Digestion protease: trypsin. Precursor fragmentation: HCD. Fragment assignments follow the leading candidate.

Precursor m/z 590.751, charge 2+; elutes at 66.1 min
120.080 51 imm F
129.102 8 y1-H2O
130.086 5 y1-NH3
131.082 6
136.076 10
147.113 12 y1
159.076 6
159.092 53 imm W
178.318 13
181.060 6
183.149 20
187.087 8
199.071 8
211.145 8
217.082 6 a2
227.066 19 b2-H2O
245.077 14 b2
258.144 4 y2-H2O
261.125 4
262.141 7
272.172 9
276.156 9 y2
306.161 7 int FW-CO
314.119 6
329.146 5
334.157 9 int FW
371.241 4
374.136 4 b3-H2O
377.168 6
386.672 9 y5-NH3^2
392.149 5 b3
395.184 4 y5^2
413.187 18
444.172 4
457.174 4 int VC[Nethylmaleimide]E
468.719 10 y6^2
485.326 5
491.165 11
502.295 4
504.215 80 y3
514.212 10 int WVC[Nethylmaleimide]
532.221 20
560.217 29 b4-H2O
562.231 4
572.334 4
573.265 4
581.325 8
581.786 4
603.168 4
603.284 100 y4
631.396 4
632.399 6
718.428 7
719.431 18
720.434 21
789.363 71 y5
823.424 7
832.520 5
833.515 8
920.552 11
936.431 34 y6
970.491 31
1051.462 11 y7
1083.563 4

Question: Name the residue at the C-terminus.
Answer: Lysine (K)

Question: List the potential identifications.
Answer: {"EDFWVC[Nethylmaleimide]EK": "almost certain, 99%"}

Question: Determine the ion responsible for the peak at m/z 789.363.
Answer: m/z 789.363 = y5; the last 5 residues (WVCEK), charge 1+.

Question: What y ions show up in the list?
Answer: y1, y2, y3, y4, y5, y6 and y7.

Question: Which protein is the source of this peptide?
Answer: mRNA guanylyltransferase (AAT19DRAFT_9049, A0A2T0AIY6, Rhodotorula toruloides), residues 172 to 179; it is shared, with other genes numbering 2.

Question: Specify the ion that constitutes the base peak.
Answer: At m/z 603.284: y4, corresponding to the last 4 residues (VCEK), charge 1+.